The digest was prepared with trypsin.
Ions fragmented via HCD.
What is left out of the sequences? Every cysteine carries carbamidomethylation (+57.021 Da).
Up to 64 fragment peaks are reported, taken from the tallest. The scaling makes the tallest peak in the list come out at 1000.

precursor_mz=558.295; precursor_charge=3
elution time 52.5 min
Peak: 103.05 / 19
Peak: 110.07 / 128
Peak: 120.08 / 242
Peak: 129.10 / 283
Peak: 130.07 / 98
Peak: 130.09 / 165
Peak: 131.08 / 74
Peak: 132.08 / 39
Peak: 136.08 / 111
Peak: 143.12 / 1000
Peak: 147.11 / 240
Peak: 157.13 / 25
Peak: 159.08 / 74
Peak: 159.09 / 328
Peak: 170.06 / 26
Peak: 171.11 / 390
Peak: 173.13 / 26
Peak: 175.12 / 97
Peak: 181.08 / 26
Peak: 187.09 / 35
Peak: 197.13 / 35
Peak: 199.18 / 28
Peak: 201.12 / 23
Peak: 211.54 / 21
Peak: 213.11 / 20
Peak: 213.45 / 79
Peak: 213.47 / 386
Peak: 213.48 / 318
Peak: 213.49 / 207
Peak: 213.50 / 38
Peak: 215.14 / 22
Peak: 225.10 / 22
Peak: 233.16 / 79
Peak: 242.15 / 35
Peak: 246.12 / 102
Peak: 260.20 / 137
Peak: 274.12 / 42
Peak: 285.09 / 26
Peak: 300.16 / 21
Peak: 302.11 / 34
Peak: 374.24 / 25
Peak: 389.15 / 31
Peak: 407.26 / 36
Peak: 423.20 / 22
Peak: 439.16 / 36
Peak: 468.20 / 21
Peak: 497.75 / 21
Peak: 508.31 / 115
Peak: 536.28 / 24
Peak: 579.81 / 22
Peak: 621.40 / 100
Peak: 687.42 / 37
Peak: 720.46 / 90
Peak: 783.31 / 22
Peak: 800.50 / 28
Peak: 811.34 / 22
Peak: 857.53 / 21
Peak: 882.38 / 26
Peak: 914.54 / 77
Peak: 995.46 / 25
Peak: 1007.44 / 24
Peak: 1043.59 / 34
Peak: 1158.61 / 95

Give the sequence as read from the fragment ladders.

Precursor: m/z 558.295; charge: 3+; neutral mass: 1671.863 Da.

y series read C-terminus first; origin at water plus a proton (19.018):
y1 147.11: +128.09 = K
y2 260.20: +113.09 = L/I
y3 407.26: +147.06 = F
y4 508.31: +101.05 = T
y5 621.40: +113.09 = L/I
y6 720.46: +99.06 = V
y7 857.53: +137.07 = H
y8 914.54: +57.01 = G
y9 1043.59: +129.05 = E
y10 1158.61: +115.02 = D
Gap from the last y ion to MH+: 514.26 = a gap, left open

Start at 1.007 (a proton) and follow the b series from the N-terminus:
b2 171.11: +170.10 = possibly A + V, or G + L/I
b3 242.15: +71.04 = A

Given the precursor mass, the b ion at 242.15 and the y ion at 1158.61 break bonds that are 273.12 apart: possibly C(+57.02) + L/I, or S + W

From these steps alone: (170.10 Da)A(273.12 Da)DEGHVLTFLK. L = Leu or Ile.

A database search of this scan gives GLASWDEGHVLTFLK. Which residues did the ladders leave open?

GL accounts for the 170.10 gap (calc. 170.106).
SW accounts for the 273.12 gap (calc. 273.111).
Peptide mass: 1671.862 Da (calculated).

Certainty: 99%
Fragment ions:
| m/z | ion |
|---|---|
| 110.07 | H immonium |
| 120.08 | F immonium |
| 129.10 | y_1-H2O |
| 130.09 | y_1-NH3 |
| 131.08 | AS-CO internal |
| 143.12 | a_2 |
| 147.11 | y_1 |
| 159.08 | AS internal |
| 159.09 | W immonium |
| 171.11 | b_2 |
| 197.13 | LT-H2O internal |
| 215.14 | LT internal |
| 242.15 | b_3 |
| 246.12 | SW-CO internal |
| 260.20 | y_2 |
| 274.12 | SW internal |
| 302.11 | WD internal |
| 389.15 | SWD internal |
| 407.26 | y_3 |
| 423.20 | EGHV internal |
| 439.16 | DEGH internal |
| 468.20 | b_9-H2O 2+ |
| 508.31 | y_4 |
| 579.81 | y_10 2+ |
| 621.40 | y_5 |
| 720.46 | y_6 |
| 857.53 | y_7 |
| 914.54 | y_8 |
| 1043.59 | y_9 |
| 1158.61 | y_10 |